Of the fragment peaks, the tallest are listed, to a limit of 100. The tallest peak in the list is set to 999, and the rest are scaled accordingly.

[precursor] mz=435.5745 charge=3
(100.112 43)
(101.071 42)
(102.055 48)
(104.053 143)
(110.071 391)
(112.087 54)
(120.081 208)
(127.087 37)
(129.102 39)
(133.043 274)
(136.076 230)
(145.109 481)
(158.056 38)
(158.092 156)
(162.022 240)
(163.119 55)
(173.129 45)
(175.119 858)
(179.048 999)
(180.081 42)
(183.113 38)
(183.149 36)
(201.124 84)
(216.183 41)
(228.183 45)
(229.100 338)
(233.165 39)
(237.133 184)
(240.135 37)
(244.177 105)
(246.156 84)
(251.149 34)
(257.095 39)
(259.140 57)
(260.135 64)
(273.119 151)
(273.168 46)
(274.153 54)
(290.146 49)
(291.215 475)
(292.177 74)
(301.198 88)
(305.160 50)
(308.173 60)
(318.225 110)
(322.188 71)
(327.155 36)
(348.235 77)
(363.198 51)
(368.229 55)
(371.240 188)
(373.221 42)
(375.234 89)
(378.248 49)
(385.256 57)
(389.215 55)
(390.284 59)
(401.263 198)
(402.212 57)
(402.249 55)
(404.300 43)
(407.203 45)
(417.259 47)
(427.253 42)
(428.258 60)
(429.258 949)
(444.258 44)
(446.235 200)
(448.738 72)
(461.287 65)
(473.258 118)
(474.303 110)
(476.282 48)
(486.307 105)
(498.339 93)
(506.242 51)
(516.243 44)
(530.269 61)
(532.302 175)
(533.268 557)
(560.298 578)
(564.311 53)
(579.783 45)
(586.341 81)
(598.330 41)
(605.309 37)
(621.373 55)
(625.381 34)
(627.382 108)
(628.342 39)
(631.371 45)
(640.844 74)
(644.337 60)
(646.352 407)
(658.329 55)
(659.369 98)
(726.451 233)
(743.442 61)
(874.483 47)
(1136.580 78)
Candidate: [iTRAQ4plex]-VGQMVISGVDR
Estimated probability: 0.99
Formula: C52[13C]3H97N16[15N]O17S
Calculated monoisotopic mass: 1303.7040 Da
Protein's organism: Mus musculus
Fragment matches: Imm-Q = 101.071, Imm-M = 104.053, Imm-R-NH3 = 112.087, cleaved tag = 145.109, y(1)-NH3 = 158.092, y(1) = 175.119, a(1) = 216.183, b(1) = 244.177, y(2)-NH3 = 273.119, y(2) = 290.146, b(2) = 301.198, y(3) = 389.215, a(3) = 401.263, b(3) = 429.258, y(4) = 446.235, y(5)-NH3 = 516.243, a(4) = 532.302, y(5) = 533.268, b(4) = 560.298, y(6)-H2O = 628.342, a(5) = 631.371, y(6) = 646.352, b(5) = 659.369

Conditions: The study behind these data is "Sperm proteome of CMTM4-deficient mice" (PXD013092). Derived from Mus musculus. Proteolysis: trypsin. The measurements were made on Q Exactive.